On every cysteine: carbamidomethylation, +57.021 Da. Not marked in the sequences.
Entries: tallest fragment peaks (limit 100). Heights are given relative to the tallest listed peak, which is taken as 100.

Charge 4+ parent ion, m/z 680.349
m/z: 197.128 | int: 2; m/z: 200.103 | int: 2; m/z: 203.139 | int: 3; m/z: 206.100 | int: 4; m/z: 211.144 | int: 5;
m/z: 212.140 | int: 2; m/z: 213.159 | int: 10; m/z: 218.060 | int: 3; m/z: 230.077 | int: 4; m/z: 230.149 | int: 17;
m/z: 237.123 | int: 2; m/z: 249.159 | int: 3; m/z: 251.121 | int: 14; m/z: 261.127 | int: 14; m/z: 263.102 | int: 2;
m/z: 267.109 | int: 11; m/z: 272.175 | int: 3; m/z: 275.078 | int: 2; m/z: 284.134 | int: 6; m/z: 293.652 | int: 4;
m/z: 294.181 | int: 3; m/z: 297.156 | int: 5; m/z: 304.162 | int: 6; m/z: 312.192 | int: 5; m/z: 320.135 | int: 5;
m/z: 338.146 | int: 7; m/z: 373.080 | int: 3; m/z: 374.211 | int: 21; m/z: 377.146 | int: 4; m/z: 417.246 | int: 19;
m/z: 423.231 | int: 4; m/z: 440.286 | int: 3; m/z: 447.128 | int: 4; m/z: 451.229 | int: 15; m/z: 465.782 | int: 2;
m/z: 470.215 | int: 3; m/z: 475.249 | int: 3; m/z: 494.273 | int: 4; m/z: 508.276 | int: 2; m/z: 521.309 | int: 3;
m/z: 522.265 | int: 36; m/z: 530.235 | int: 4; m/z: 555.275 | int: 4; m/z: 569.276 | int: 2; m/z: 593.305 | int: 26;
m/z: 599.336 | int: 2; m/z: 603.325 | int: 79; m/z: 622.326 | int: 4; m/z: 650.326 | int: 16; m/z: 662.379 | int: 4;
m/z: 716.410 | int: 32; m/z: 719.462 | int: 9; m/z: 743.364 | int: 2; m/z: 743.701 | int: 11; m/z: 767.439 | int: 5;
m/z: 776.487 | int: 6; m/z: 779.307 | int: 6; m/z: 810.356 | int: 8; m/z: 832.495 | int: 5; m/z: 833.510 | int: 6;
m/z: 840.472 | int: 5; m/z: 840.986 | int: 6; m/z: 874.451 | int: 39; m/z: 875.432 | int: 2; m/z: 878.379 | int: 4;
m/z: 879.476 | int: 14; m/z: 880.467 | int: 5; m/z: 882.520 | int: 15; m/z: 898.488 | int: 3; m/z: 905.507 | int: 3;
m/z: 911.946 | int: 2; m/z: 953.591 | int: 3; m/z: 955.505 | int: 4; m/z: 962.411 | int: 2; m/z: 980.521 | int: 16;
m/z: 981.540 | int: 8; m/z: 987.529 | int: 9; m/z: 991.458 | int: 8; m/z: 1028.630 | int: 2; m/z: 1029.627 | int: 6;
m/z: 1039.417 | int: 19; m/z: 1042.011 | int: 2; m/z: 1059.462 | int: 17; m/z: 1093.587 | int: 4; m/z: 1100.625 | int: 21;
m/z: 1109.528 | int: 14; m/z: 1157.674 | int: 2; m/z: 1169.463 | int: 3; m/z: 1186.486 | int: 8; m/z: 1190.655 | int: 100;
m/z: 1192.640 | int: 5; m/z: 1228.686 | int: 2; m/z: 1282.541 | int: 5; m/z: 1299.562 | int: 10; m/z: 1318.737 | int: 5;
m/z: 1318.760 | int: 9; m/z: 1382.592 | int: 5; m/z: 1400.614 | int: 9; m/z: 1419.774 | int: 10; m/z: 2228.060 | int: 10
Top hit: HEALAAGCNDFLTKPITYIWLER (prob. 0.99)
Theoretical neutral mass: 2717.3636 Da
Explained intensity: 59%
Bonds covered: 19 of 22
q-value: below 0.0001
Protein match: Response regulatory domain-containing protein (SMACR_06822, A0A8S8ZIA0)
Organism: Sordaria macrospora
Precursor neutral mass: 2717.367 Da
Residues the ladder does not order: H1-E2, N9-D10, E22-R23
Fragment assignments:
int(AAG): 200.103
int(PI): 211.144
int(TK-H2O): 212.140
int(GC): 218.060
int(ND): 230.077
int(TK): 230.149
int(DF): 263.102
b2: 267.109
int(CN): 275.078
y4-NH3++: 293.652
int(PIT-H2O): 294.181
b6++: 297.156
y2: 304.162
int(PIT): 312.192
b3-H2O: 320.135
b3: 338.146
int(NDF): 377.146
y3: 417.246
a4: 423.231
int(LTKP): 440.286
int(GCND): 447.128
b4: 451.229
a5: 494.273
b5: 522.265
b6: 593.305
y4: 603.325
a7: 622.326
b7: 650.326
y5: 716.410
b8: 810.356
y13++: 840.472
y6: 879.476
b17-NH3++: 911.946
y7: 980.521
b10: 1039.417
y8: 1093.587
b11-NH3: 1169.463
b11: 1186.486
y9: 1190.655
b12-NH3: 1282.541
b12: 1299.562
y10: 1318.760
b13: 1400.614
Likely interfering peptide: LM(ox)LLPDISDLSK, charge 2, m/z 680.87; its peaks: b2 261.127, b3 374.211, y8 874.451, y9 987.529, y10 1100.625

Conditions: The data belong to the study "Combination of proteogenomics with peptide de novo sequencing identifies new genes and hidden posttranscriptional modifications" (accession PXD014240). The material is from Sordaria macrospora. Conditions of this sample: strain: R19027 (wild type); genotype: wild type; genome: PRJNA391581; material: mycelium; time: 7 days; medium: BMM liquid medium; method: trypsin digestion, pH 8. Protease for the digest: trypsin.